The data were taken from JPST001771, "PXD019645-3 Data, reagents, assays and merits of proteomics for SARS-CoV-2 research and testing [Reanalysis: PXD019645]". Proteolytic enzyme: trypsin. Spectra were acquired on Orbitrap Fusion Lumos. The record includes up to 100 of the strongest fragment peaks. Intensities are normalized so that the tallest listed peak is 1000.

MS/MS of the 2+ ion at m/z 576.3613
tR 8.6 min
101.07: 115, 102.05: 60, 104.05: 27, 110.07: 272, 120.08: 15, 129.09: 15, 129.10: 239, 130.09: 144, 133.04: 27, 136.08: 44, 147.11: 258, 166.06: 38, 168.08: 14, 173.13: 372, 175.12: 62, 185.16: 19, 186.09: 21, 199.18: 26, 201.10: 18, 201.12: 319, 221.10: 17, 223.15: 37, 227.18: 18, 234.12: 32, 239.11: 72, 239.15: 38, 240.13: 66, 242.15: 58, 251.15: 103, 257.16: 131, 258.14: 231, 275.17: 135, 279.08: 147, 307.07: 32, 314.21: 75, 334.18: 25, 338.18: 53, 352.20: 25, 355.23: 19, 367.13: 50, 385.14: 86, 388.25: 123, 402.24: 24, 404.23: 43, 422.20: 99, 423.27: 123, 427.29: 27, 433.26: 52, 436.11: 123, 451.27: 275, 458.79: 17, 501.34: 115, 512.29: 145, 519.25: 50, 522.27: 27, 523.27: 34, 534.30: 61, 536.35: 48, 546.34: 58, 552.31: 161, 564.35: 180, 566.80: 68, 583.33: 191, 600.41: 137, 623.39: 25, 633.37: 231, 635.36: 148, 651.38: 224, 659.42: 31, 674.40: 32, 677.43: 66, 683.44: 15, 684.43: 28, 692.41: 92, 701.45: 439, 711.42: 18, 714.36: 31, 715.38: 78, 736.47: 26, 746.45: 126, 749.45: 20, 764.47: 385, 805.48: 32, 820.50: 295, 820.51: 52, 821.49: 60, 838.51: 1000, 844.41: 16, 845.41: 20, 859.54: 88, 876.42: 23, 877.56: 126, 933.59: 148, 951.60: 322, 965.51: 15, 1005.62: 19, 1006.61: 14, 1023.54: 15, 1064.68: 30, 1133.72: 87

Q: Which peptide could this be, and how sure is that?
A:
1) SLIHTVLLQK | 99%

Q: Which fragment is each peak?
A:
101.07	imm Q
110.07	imm H
129.10	y1-H2O+
130.09	y1-NH3+
147.11	y1+
173.13	a2+
199.18	internal LI-CO
201.12	b2+
221.10	internal HT-H2O
223.15	internal IH-CO
227.18	internal LI
239.11	internal HT
242.15	internal LQ
251.15	internal IH
257.16	y2-H2O+
258.14	y2-NH3+
275.17	y2+
314.21	b3+
338.18	internal HTV
352.20	internal IHT
355.23	internal LLQ
388.25	y3+
423.27	a4+
427.29	internal TVLL
433.26	b4-H2O+
451.27	b4+
501.34	y4+
534.30	b5-H2O+
552.31	b5+
600.41	y5+
623.39	a6+
633.37	b6-H2O+
651.38	b6+
684.43	y6-NH3+
701.45	y6+
736.47	a7+
746.45	b7-H2O+
764.47	b7+
820.51	y7-H2O+
821.49	y7-NH3+
838.51	y7+
859.54	b8-H2O+
877.56	b8+
933.59	y8-H2O+
951.60	y8+
1064.68	y9+

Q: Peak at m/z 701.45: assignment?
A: m/z 701.45: y6+, the last 6 residues (TVLLQK), charge 1+.

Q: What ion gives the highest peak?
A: At m/z 838.51 the ion is y7+, which denotes the last 7 residues (HTVLLQK), charge 1+.

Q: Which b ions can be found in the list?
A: b2, b3, b4, b5, b6, b7 and b8.

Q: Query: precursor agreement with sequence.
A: The m/z should be 576.3610 in theory, so the error is +0.6 ppm.